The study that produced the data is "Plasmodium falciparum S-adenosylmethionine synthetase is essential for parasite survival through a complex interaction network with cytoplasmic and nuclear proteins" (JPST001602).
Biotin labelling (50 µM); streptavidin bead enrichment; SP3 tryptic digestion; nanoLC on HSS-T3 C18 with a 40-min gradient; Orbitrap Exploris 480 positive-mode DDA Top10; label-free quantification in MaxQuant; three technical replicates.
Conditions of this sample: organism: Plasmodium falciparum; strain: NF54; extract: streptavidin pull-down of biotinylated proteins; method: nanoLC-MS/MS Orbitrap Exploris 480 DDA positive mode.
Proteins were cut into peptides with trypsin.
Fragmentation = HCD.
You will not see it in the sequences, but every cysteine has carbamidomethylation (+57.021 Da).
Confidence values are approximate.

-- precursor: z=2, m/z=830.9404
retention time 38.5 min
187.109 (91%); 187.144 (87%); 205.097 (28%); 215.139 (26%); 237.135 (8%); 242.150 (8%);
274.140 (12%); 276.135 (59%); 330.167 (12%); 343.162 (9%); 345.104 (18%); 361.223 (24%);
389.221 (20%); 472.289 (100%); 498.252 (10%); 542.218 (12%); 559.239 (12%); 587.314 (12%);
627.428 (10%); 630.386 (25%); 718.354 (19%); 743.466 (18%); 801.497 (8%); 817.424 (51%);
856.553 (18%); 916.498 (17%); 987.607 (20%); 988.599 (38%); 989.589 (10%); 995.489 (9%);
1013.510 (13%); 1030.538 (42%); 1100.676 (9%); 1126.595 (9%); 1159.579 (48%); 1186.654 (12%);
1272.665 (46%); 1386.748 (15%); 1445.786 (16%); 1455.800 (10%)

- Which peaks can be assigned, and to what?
  472.29 is y4, 587.31 is y5 +D, 718.35 is y6 +M, 817.42 is y7 +V, 916.50 is y8 +V, 1030.54 is y9 +N, 1159.58 is y10 +E, 1272.67 is y11 +L, 205.10 is b2 +FG, 276.14 is b3 +A, 389.22 is b4 +I, 1013.51 is y9-17, 361.22 is a4, 242.15 is int. GAI, 343.16 is int. ENV

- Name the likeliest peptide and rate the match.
  FGAILENVVMDPVTR - 0.99

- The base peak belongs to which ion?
  The identity of the m/z 472.289 peak is y4: the last 4 residues (PVTR), charge 1+.

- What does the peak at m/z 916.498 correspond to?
  The identity of the m/z 916.498 peak is y8: the last 8 residues (VVMDPVTR), charge 1+.

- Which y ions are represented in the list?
  y4, y5, y6, y7, y8, y9, y10 and y11.